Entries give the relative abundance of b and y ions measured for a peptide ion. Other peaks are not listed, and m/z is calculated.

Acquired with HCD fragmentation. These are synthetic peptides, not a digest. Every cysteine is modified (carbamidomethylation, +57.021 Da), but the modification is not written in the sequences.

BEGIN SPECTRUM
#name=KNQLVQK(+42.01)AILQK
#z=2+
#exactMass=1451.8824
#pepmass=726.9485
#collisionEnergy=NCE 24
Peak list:
147.113   55% = y1
243.145   13% = b2
275.171   68% = y2
371.204   8% = b3
388.255   100% = y3
476.782   32% = b8(2+)
484.288   34% = b4
501.340   32% = y4
533.324   27% = b9(2+)
572.377   41% = y5
583.356   63% = b5
589.866   23% = b10(2+)
653.896   9% = b11(2+)
662.901   68% = y11(2+)
711.415   13% = b6
742.482   34% = y6
870.541   86% = y7
881.520   10% = b7
952.557   51% = b8
969.609   82% = y8
1065.641   89% = b9
1082.693   60% = y9
1178.726   92% = b10
1210.752   51% = y10
1306.784   36% = b11
1324.795   62% = y11
END SPECTRUM

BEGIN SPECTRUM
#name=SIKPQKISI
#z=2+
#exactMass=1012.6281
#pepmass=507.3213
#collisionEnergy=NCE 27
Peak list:
132.102   7% = y1
201.123   17% = b2
219.134   36% = y2
329.218   3% = b3
332.218   3% = y3
341.716   4% = b6(2+)
398.258   19% = b7(2+)
407.263   64% = y7(2+)
441.774   8% = b8(2+)
460.313   6% = y4
554.330   10% = b5
588.372   2% = y5
682.425   18% = b6
685.424   100% = y6
795.509   28% = b7
813.519   35% = y7
882.541   3% = b8
END SPECTRUM

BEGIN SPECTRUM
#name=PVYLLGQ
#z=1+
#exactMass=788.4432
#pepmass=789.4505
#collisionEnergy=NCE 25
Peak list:
197.128   24% = b2
204.098   2% = y2
317.182   5% = y3
360.192   72% = b3
430.266   4% = y4
473.276   100% = b4
586.360   55% = b5
593.329   9% = y5
643.381   24% = b6
END SPECTRUM

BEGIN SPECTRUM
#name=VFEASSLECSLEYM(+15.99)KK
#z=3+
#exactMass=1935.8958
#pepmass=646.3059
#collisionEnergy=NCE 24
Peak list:
247.144   21% = b2
376.187   5% = b3
447.224   2% = b4
537.752   1% = y8(2+)
585.307   2% = y4
602.273   2% = y9(2+)
658.815   2% = y10(2+)
702.331   6% = y11(2+)
714.349   2% = y5
745.847   18% = y12(2+)
781.365   36% = y13(2+)
845.887   100% = y14(2+)
914.465   1% = y7
919.421   28% = y15(2+)
1074.496   2% = y8
1203.538   2% = y9
END SPECTRUM

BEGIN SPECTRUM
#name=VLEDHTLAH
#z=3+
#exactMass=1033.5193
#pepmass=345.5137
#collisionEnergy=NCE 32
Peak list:
156.077   100% = y1
213.160   3% = b2
227.114   25% = y2
289.656   17% = y5(2+)
340.198   10% = y3
347.169   11% = y6(2+)
411.691   7% = y7(2+)
441.246   20% = y4
468.233   8% = y8(2+)
693.331   7% = y6
822.374   4% = y7
END SPECTRUM

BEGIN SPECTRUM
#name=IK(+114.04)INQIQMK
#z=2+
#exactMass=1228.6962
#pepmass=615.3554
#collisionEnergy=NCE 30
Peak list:
147.113   15% = y1
278.153   19% = y2
356.229   24% = b2
406.212   19% = y3
469.313   12% = b3
519.296   12% = y4
558.813   35% = y8(2+)
583.356   3% = b4
647.354   8% = y5
711.415   11% = b5
761.397   46% = y6
824.499   9% = b6
874.482   100% = y7
952.557   5% = b7
1083.598   3% = b8
1116.619   15% = y8
END SPECTRUM

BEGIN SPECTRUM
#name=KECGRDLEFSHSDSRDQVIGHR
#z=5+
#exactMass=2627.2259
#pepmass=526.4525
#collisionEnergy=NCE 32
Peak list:
175.119   39% = y1
369.199   27% = y3
373.666   2% = b6(2+)
453.875   6% = b11(3+)
469.568   29% = y12(3+)
482.283   20% = y4
482.886   4% = b12(3+)
494.729   10% = b8(2+)
498.578   8% = y13(3+)
534.289   71% = y9(2+)
547.601   12% = y14(3+)
568.264   8% = b9(2+)
581.352   4% = y5
591.802   31% = y10(2+)
602.273   4% = b15(3+)
611.780   20% = b10(2+)
635.318   100% = y11(2+)
640.615   4% = b16(3+)
680.309   6% = b11(2+)
683.301   10% = b17(3+)
703.848   20% = y12(2+)
709.410   4% = y6
716.324   6% = b18(3+)
747.364   8% = y13(2+)
820.898   4% = y14(2+)
END SPECTRUM